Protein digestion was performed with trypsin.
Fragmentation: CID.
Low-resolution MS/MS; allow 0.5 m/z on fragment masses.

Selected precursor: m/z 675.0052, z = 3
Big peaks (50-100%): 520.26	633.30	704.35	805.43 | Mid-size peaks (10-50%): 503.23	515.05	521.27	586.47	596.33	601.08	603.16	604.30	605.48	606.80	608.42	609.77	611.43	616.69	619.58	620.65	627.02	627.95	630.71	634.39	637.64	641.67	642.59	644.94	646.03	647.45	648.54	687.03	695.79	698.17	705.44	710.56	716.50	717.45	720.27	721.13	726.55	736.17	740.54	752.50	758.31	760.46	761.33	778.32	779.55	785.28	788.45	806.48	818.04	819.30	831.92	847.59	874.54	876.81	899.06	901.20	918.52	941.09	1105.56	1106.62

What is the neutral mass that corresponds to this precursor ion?
Neutral mass: 2021.994 Da; formula: (m/z − 1.00728) × 3.

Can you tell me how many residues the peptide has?
It contains 19 residues.

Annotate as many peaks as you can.
520.26 [y4], 633.30 [y5 +I], 704.35 [y6 +A], 805.43 [y7 +T], 918.52 [y8 +I], 603.16 [b6], 1105.56 [b11], 609.77 [b12²⁺ +I], 695.79 [b14²⁺ +TA], 752.50 [b15²⁺ +I], 503.23 [y4-NH3], 788.45 [y7-NH3], 687.03 [b14-H2O²⁺], 874.54 [b17²⁺ or b9], 521.27 [y4 isotope], 634.39 [y5 isotope], 705.44 [y6 isotope], 806.48 [y7 isotope], 1106.62 [b11 isotope]

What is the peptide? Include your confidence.
1. GLDTTDIGTC[Carbamidomethyl]AITAIPFEK: 99%

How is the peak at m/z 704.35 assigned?
What appears at m/z 704.35 is y6, namely the last 6 residues (AIPFEK), charge 1+.